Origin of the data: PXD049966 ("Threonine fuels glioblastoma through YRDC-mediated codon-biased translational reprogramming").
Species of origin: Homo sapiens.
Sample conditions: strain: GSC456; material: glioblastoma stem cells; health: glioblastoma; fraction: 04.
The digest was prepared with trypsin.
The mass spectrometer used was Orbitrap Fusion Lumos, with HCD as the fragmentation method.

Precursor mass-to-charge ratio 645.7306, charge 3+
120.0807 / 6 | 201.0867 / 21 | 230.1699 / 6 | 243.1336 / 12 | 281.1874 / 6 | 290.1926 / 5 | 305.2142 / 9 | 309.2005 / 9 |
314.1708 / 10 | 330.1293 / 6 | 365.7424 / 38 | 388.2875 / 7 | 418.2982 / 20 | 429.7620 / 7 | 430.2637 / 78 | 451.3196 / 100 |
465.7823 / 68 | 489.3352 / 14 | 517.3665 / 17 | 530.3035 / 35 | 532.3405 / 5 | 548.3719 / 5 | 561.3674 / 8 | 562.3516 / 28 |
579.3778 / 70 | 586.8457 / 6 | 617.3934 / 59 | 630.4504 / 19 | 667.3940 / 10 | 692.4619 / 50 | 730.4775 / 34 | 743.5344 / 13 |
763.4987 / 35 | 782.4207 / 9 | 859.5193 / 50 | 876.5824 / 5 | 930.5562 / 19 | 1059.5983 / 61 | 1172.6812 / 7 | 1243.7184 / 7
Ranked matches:
1. [TMTpro]-IAQLEAELALQK[TMTpro], probability 0.99
Modified residues: a TMTpro tag on the N-terminus and a TMTpro tag on K12 | Molecular formula: C75[13C]14H153N17[15N]4O25 | Backbone bonds with an ion: 11 of 11 | Precursor neutral mass: 1934.170 Da | Order not shown by the fragments: none
Assigned peaks:
m/z 451.3196: y1
m/z 579.3778: y2
m/z 1059.5983: b7
m/z 617.3934: b3
m/z 859.5193: b5
m/z 692.4619: y3
m/z 763.4987: y4
m/z 730.4775: b4
m/z 562.3516: y2-NH3
m/z 201.0867: int(EA)
m/z 418.2982: b1
m/z 930.5562: b6
m/z 489.3352: b2
m/z 243.1336: int(LE)
m/z 314.1708: int(LEA)
m/z 305.2142: intact tag
m/z 561.3674: y2-H2O
m/z 1172.6812: b8
m/z 1243.7184: b9
m/z 330.1293: int(EAE)
m/z 876.5824: y5
m/z 290.1926: y2++
Probably mixed in: [TMTpro]-IVLLM[Oxidation]DFDSEK[TMTpro] (3+, m/z 645.37): b2 517.3665, b3 630.4504, y3 667.3940, b4 743.5344, y4 782.4207